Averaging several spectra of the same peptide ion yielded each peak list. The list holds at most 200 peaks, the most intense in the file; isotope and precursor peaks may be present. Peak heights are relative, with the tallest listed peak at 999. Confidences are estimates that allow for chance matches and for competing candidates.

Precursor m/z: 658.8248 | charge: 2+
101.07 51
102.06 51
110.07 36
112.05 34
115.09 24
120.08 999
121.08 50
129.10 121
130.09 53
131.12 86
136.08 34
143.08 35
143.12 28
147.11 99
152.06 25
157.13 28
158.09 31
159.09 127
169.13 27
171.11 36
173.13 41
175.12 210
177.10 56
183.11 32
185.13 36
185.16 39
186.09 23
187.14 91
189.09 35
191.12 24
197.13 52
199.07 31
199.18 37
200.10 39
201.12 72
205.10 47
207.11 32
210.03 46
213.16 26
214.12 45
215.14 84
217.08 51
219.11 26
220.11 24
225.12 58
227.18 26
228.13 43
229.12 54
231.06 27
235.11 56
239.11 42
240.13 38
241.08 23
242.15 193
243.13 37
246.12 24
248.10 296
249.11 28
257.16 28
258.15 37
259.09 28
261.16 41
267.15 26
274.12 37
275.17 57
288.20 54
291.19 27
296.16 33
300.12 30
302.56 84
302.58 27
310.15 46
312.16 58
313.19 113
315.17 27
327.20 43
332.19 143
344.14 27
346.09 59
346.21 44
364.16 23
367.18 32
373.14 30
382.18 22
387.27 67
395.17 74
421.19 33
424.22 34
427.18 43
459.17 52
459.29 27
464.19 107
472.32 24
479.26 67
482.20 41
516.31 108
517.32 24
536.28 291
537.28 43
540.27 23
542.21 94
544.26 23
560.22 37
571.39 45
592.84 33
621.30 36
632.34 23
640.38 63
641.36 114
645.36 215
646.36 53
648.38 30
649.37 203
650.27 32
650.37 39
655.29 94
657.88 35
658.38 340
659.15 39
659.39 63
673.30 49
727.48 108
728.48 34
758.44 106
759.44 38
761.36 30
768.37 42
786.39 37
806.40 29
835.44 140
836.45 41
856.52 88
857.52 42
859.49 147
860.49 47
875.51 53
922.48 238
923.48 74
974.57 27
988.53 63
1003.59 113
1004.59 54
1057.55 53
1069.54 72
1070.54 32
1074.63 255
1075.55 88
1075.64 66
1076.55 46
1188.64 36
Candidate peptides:
1. (carb)-GFFSWLGFGQK (99%)
PTMs: carbamylation on the N-terminus
Monoisotopic mass: 1315.6350 Da
Share of listed intensity explained: 37%
Bonds covered: 9 of 10
Species: Escherichia coli
Order not shown by the fragments: G1-F2
Assignments: imm. Q = 101.07; imm. F = 120.08; imm. F isotope = 121.08; y1-H2O = 129.10; y1-NH3 = 130.09; y1 = 147.11; imm. W = 159.09; a2 = 220.11; b2 = 248.10; b2 isotope = 249.11; y2-H2O = 257.16; y2-NH3 = 258.15; y2 = 275.17; y3-NH3 = 315.17; y3 = 332.19; int. FFS-H2O = 364.16; a3 = 367.18; int. FFS = 382.18; b3 = 395.17; int. FSW = 421.19; b4-H2O = 464.19; y4 = 479.26; b4 = 482.20; y5 = 536.28; y5 isotope = 537.28; y6-NH3 = 632.34; y6 = 649.37; b5-H2O = 650.27; y6 isotope = 650.37; y7 = 835.44; y7 isotope = 836.45; y8 = 922.48; y8 isotope = 923.48; y9 = 1069.54; y9 isotope = 1070.54

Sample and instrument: Material from Escherichia coli was analysed. The fragmentation method was HCD.